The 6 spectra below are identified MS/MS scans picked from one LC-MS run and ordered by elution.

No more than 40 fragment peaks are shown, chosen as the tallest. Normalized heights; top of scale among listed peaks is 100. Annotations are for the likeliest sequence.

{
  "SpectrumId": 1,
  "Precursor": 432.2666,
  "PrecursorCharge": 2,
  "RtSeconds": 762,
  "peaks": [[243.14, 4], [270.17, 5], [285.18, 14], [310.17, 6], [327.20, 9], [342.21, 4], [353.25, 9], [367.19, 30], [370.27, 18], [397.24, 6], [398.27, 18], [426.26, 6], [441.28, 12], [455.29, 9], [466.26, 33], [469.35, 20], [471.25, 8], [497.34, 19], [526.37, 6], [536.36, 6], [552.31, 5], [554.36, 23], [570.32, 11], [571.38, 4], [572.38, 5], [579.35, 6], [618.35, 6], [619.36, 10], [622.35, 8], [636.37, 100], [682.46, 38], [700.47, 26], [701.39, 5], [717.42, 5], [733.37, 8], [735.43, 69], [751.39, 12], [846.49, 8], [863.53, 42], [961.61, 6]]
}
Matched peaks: 310.17 [y2], 367.19 [y3], 466.26 [y4], 579.35 [y5], 636.37 [y6], 735.43 [y7], 285.18 [b3], 398.27 [b4], 497.34 [b5], 554.36 [b6], 682.46 [b7], 619.36 [y6-NH3], 536.36 [b6-H2O], 370.27 [a4], 469.35 [a5], 526.37 [a6], 863.53 [precursor], 327.20 [int GIVG]
Sequence: KVGIVGKY
Reliability: 0.99
PTMs: none
Chemical formula: C41H70N10O10
Precursor mass error: -10.4 ppm

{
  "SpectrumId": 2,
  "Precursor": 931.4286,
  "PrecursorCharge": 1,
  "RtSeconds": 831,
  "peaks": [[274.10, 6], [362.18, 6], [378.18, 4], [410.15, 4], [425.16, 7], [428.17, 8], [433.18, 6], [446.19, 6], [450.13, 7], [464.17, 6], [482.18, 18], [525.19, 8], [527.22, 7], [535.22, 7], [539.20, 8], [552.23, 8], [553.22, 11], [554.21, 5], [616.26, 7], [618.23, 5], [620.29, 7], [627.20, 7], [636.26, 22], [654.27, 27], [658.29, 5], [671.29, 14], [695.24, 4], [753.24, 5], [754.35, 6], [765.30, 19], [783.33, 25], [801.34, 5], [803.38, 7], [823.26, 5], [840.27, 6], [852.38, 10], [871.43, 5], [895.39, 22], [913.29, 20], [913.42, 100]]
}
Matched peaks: 362.18 [y3], 803.38 [y8], 671.29 [b7], 425.16 [b4-NH3], 482.18 [b5-NH3], 552.23 [b6-H2O], 553.22 [b6-NH3], 654.27 [b7-NH3], 783.33 [b8-NH3], 913.42 [precursor-H2O]
Sequence: QPSEGATEL
Reliability: 0.90
PTMs: none
Chemical formula: C38H62N10O17
Precursor mass error: -8.7 ppm

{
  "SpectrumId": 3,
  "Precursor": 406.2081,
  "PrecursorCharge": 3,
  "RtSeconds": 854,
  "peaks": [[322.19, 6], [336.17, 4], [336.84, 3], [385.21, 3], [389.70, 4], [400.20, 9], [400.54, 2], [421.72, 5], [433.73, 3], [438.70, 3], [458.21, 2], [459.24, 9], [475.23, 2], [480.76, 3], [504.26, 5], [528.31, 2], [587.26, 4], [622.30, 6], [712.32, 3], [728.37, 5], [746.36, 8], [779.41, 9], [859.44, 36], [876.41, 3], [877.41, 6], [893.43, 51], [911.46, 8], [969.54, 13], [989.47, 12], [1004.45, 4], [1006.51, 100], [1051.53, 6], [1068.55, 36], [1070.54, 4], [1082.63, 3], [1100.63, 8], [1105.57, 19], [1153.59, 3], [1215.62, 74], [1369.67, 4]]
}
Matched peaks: 322.19 [y2], 459.24 [y3], 622.30 [y4], 389.70 [y5++], 893.43 [y6], 1006.51 [y7], 336.17 [y7+++], 1105.57 [y8], 1051.53 [b8], 876.41 [y6-NH3], 438.70 [y6-NH3++], 989.47 [y7-NH3], 877.41 [b7-H2O], 400.20 [precursor-H2O+++], 400.54 [precursor-NH3+++], 385.21 [int LDR]
Sequence: (pyro)-QVLDRYHRF
Reliability: 0.99
PTMs: cyclisation to pyroglutamate on the N-terminus
Chemical formula: C56H81N17O14
Precursor mass error: -10.2 ppm

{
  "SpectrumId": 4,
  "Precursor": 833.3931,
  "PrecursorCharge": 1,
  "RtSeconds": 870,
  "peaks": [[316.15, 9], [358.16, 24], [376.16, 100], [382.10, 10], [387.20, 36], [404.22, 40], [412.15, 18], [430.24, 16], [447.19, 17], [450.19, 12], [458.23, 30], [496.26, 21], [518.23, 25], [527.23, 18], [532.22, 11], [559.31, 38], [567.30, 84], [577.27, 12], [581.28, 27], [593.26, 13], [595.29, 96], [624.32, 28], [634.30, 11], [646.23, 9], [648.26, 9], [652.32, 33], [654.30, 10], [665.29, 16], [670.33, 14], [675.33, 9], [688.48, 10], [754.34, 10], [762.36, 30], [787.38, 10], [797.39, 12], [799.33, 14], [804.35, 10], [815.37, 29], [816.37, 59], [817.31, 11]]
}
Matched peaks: 376.16 [y3], 447.19 [y4], 518.23 [y5], 665.29 [y6], 762.36 [y7], 316.15 [b3], 387.20 [b4], 458.23 [b5], 595.29 [b6], 652.32 [b7], 577.27 [b6-H2O], 634.30 [b7-H2O], 430.24 [a5], 567.30 [a6], 624.32 [a7], 815.37 [precursor-H2O], 816.37 [precursor-NH3], 581.28 [int PFAAHG]
Sequence: APFAAHGY
Reliability: 0.99
PTMs: none
Chemical formula: C40H52N10O10
Precursor mass error: -1.2 ppm

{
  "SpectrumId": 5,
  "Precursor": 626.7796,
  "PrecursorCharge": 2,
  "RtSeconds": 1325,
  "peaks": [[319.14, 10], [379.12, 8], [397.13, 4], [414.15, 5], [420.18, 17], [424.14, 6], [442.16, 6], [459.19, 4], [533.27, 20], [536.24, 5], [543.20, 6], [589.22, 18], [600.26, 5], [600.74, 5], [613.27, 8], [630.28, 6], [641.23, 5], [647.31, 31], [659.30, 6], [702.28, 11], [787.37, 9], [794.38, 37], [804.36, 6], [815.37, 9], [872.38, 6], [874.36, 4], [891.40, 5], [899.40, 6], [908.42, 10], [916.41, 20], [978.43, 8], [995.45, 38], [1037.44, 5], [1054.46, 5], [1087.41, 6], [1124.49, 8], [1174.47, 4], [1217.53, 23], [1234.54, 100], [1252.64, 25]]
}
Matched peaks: 319.14 [y2], 420.18 [y3], 533.27 [y4], 647.31 [y5], 794.38 [y6], 908.42 [y7], 995.45 [y8], 1124.49 [y9], 459.19 [b4], 536.24 [b9++], 630.28 [y5-NH3], 891.40 [y7-NH3], 978.43 [y8-NH3], 442.16 [b4-NH3], 589.22 [b5-NH3], 702.28 [b6-H2O], 815.37 [b7-H2O], 916.41 [b8-H2O], 1054.46 [b9-NH3]
Sequence: QESNFNLTHY
Reliability: 0.99
PTMs: none
Chemical formula: C55H77N15O19
Precursor mass error: -5.9 ppm

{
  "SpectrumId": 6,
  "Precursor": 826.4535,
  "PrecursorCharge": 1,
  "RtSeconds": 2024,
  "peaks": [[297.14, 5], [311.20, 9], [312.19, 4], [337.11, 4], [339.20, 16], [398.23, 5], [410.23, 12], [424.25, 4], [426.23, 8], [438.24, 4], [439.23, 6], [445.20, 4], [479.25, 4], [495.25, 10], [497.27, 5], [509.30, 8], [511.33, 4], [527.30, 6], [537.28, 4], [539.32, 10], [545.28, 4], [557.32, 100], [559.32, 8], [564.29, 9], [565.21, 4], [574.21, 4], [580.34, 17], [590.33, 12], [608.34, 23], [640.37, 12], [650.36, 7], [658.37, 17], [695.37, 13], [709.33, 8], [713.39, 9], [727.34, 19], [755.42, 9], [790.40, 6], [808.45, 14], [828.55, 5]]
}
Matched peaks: 557.32 [y6], 658.37 [y7], 755.42 [y8], 438.24 [b5], 495.25 [b6], 608.34 [b7], 695.37 [b8], 539.32 [y6-H2O], 640.37 [y7-H2O], 590.33 [b7-H2O], 410.23 [a5], 580.34 [a7], 808.45 [precursor-H2O], 339.20 [int PAGL], 426.23 [int PAGLS]
Sequence: APTPAGLSL
Reliability: 0.99
PTMs: none
Chemical formula: C37H63N9O12
Precursor mass error: -16.2 ppm

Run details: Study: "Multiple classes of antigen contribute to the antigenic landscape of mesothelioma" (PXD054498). The sample was taken from Homo sapiens. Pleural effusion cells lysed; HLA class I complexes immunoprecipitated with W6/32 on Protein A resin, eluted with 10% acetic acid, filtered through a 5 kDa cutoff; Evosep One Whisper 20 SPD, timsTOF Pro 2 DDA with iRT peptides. Sample details: material: pleural effusion cells; clinical group: epithelioid malignant pleural mesothelioma; extract: HLA class I peptides (W6/32 immunoprecipitation). The peptides went into the measurement without being digested by a protease. These spectra were measured on Bruker Daltonics timsTOF series.